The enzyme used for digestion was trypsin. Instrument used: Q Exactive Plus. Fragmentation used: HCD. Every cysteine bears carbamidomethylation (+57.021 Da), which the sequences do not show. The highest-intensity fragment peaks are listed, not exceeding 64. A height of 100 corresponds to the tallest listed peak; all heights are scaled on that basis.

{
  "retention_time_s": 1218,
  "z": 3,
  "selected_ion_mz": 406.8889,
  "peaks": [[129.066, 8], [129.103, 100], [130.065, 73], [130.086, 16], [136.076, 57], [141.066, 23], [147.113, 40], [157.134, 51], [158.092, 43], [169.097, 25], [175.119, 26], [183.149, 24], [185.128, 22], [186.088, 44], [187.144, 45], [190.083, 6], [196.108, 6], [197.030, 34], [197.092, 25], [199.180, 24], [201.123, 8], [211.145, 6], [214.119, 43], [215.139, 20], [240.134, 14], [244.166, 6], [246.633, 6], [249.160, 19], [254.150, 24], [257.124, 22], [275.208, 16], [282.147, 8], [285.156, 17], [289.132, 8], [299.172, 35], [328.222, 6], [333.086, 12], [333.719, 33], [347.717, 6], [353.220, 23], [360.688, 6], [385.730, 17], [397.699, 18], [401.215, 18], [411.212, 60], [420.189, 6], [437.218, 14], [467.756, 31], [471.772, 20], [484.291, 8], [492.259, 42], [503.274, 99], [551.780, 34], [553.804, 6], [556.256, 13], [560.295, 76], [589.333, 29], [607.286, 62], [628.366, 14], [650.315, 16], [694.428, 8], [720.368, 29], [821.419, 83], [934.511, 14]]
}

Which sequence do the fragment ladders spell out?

The precursor has m/z 406.8889 and charge 3+, which gives a neutral mass of 1217.645 Da.

With water plus a proton (19.018) as the starting point, the y ladder from the C-terminus reads:
y1 147.113: +128.095 = K
y2 275.208: +128.095 = K
y4 492.259: +217.051 = a gap consistent with C(+57.02) + G
y5 607.286: +115.027 = D
y6 720.368: +113.082 = L/I
y7 821.419: +101.051 = T
y8 934.511: +113.092 = L/I
The last y ion falls 284.14 short of MH+, which corresponds to a gap consistent with F + H, or Q + R

b ladder (N-terminus first), start = proton (1.007):
b2 214.119: +213.112 = a gap consistent with G + R, or N + V
b3 285.156: +71.037 = A

What the steps support is {213.112}ALTLD{217.051}KK; they leave the rest open. Each L may be isoleucine.

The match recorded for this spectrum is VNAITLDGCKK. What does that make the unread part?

213.112 = VN (calculated 213.111)
217.051 = GC(+57.02) (calculated 217.052)
Calculated mass 1217.644 Da; observed 1217.645 Da.

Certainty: 99%
Ions assigned:
129.103: y1-H2O
130.086: y1-NH3
147.113: y1
157.134: internal AI-CO
158.092: internal NA-CO
185.128: internal AI
186.088: internal NA
187.144: internal IT-CO
196.108: b2-H2O
197.092: b2-NH3
214.119: b2
215.139: internal IT
246.633: y4++
275.208: y2
285.156: b3
289.132: internal CK
299.172: internal NAI
328.222: internal ITL
333.086: internal DGC
360.688: y6++
401.215: prec-NH3+++
411.212: y7++
467.756: y8++
492.259: y4
503.274: y9++
551.780: y10-NH3++
560.295: y10++
607.286: y5
720.368: y6
821.419: y7
934.511: y8